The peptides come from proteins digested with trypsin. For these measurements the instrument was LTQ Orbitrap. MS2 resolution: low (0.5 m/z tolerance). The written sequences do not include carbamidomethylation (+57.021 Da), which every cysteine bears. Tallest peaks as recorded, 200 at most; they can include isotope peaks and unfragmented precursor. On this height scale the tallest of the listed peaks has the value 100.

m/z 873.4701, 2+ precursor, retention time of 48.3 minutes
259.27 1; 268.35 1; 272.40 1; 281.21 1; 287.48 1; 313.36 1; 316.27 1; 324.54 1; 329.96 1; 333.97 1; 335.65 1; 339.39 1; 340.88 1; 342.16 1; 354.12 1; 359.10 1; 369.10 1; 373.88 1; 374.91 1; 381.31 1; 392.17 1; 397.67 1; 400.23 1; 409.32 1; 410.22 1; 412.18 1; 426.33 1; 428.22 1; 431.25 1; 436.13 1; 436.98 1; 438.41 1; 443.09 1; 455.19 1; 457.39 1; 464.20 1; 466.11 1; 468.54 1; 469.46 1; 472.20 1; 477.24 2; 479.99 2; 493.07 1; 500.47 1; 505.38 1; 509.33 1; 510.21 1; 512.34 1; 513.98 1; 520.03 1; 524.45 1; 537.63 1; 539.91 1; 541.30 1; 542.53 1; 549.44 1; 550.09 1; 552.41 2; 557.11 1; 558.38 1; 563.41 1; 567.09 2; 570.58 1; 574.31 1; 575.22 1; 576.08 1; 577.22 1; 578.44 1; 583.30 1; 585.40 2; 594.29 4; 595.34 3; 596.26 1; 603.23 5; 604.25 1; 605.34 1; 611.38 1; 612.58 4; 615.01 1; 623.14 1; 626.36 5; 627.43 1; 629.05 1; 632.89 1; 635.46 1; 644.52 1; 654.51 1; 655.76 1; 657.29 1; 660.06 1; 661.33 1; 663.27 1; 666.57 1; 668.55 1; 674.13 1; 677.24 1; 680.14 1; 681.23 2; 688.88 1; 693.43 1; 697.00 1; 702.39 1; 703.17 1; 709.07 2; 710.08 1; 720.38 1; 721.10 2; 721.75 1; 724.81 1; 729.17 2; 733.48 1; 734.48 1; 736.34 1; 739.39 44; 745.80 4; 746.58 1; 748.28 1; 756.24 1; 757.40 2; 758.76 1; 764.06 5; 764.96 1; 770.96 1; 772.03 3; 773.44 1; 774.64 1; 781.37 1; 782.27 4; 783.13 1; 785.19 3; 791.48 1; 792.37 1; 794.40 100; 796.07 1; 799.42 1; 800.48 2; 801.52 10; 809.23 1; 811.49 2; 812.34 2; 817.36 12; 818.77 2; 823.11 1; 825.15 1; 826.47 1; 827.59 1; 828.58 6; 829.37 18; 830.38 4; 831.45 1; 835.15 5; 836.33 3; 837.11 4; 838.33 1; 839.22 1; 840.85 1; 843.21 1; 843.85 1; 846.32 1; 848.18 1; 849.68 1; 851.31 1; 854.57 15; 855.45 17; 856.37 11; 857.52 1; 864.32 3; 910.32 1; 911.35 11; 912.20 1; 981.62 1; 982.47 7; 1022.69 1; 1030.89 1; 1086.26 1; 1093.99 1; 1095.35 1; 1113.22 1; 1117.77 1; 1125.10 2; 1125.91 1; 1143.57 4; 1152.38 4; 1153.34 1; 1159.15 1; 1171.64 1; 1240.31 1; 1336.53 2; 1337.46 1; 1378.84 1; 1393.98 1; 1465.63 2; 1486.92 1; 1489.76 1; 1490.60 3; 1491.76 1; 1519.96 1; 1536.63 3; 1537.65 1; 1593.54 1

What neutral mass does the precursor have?
1744.926 Da = 2 × (m/z − 1.00728).

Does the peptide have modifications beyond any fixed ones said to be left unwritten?
Yes, namely a heavy SILAC label on K21.

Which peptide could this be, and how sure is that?
TGPPGPSGIAGPPGPPGAAGK(+6.02), probability 0.99

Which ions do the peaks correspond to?
594.29 = b7+; 603.23 = y7+; 604.25 = y7+ 13C; 739.39 = y9-H2O+; 745.80 = y18++; 757.40 = y9+; 764.06 = b9+; 764.96 = b9+ 13C; 794.40 = y19++; 817.36 = b10-H2O+; 835.15 = b10+; 854.57 = y10+; 911.35 = y11+; 912.20 = y11+ 13C; 982.47 = y12+; 1143.57 = b14+; 1152.38 = y14+; 1153.34 = y14+ 13C; 1336.53 = y16+; 1337.46 = y16+ 13C; 1490.60 = y18+; 1491.76 = y18+ 13C; 1536.63 = b19+; 1537.65 = b19+ 13C

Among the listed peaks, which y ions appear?
y7, y9, y10, y11, y12, y14, y16, y18 and y19.

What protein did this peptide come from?
Collagen alpha-2(I) chain (Col1a2, Q01149), residues 801 to 821.

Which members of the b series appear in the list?
b7, b9, b10, b14 and b19.